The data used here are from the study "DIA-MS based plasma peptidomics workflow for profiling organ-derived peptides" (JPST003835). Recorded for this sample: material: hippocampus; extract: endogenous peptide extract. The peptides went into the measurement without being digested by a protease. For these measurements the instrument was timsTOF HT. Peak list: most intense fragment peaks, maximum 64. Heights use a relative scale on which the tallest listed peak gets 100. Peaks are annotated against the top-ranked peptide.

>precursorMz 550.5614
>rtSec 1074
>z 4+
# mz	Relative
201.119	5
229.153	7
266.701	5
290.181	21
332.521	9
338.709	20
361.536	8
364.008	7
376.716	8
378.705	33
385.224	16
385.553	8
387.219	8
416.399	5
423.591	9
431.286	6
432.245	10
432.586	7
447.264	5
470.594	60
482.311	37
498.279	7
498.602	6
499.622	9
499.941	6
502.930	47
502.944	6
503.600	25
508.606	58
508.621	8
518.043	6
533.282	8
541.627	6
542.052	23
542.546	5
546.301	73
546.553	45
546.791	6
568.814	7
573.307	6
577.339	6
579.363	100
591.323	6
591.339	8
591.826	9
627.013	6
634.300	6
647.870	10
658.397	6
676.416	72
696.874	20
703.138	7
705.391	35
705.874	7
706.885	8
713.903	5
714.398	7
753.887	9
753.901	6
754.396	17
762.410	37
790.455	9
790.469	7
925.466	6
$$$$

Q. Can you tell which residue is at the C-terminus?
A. L/I, that is, leucine or isoleucine.

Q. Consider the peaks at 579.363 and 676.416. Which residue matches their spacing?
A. The observed gap, 97.053, agrees with the residue mass of proline (P), 97.053.

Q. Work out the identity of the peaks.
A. 579.363 [y5]; 546.301 [precursor-NH3^4+]; 676.416 [y6]; 470.594 [b13^3+]; 508.606 [b14^3+]; 546.553 [precursor-NH3^4+ isotope]; 482.311 [y4]; 762.410 [b14^2+]; 705.391 [b13^2+]; 290.181 [y5^2+]; 338.709 [y6^2+]; 696.874 [b13-NH3^2+]; 385.224 [b7^2+]; 647.870 [b12^2+]; 432.245 [b12^3+]; 753.887 [b14-NH3^2+]; 332.521 [b9^3+]; 790.455 [y7]; 533.282 [b10-NH3^2+]; 387.219 [y7-NH3^2+]; 361.536 [b10^3+]; 706.885 [y13-H2O^2+]; 376.716 [b7-NH3^2+]; 229.153 [y2]; 498.279 [b9^2+]; 573.307 [b16^3+]; 591.323 [b11^2+]

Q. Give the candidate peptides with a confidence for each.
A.
1) RGGVRSRPESVLDNPPPRPI, probability 0.99

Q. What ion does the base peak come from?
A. Peak m/z 579.363 -> y5: the last 5 residues (PPRPI), charge 1+.

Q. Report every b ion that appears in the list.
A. b7, b9, b10, b11, b12, b13, b14 and b16.

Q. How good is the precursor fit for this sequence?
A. Referenced to the computed m/z of 550.5581, the error is +6.0 ppm.

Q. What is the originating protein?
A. Galactose-3-O-sulfotransferase 3 (Gal3st3, P61315), residues 402 to 421.